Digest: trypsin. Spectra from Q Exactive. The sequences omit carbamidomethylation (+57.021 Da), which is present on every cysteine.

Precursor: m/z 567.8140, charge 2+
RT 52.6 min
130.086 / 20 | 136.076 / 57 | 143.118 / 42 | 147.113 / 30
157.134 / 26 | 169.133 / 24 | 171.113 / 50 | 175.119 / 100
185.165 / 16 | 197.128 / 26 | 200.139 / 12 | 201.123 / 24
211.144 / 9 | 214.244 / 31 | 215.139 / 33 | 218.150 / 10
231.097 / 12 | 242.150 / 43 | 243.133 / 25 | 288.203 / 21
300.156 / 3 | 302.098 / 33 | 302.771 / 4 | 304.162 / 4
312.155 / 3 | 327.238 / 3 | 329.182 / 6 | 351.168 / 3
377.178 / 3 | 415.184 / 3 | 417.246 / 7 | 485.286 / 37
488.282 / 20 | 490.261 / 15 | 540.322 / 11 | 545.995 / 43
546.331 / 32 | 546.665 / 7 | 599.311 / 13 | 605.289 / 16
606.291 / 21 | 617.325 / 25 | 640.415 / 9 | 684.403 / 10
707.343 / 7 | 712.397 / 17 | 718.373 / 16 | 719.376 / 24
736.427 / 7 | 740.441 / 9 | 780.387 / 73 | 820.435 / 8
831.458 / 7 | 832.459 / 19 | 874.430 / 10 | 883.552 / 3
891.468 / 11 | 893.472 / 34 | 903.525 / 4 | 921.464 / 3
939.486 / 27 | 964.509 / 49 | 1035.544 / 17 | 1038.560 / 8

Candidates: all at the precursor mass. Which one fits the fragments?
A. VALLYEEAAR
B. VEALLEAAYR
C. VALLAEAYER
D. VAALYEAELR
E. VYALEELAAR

D = VAALYEAELR. The counts of b and y ions that match are 4 for A, 3 for B, 6 for C, 12 for D and 2 for E.

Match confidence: very strong
Fragment matches:
175.12: y1
780.39: y6
136.08: imm Y
171.11: b2
964.51: y8
242.15: b3
143.12: a2
893.47: y7
215.14: internal EL-CO
617.33: y5
243.13: internal EL
288.20: y2
488.28: y4
1035.54: y9
718.37: b7
599.31: y5-H2O
417.25: y3